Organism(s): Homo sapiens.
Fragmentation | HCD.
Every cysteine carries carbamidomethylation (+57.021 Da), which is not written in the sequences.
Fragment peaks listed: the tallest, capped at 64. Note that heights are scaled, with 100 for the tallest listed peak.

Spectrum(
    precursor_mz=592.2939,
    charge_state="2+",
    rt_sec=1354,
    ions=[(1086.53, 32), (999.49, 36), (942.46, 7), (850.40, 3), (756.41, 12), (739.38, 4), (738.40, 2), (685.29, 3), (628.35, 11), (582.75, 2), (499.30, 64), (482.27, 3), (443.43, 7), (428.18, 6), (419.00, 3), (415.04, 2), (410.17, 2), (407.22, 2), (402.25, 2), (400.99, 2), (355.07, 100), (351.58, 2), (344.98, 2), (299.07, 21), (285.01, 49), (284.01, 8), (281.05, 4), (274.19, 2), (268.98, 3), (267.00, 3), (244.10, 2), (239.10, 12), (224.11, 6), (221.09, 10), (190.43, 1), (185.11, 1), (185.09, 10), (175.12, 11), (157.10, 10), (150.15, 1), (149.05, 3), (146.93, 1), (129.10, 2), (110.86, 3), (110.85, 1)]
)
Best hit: PSGGEQEPGAVR
Reliability: 0.99
Runners-up: none found
Mods: none
Calculated monoisotopic mass: 1182.5629 Da
Error: +8.7 ppm
Intensity explained: 48%
Bond coverage: 9 of 11
From protein: F-box/LRR-repeat protein 15 (FBXL15, Q9H469)
Labelled peaks: 175.12: y1; 274.19: y2; 402.25: y4; 499.30: y5; 628.35: y6; 756.41: y7; 942.46: y9; 999.49: y10; 1086.53: y11; 185.09: b2; 428.18: b5; 685.29: b7; 482.27: y5-NH3; 738.40: y7-H2O; 739.38: y7-NH3; 224.11: b3-H2O; 410.17: b5-H2O; 157.10: a2; 244.10: int GGE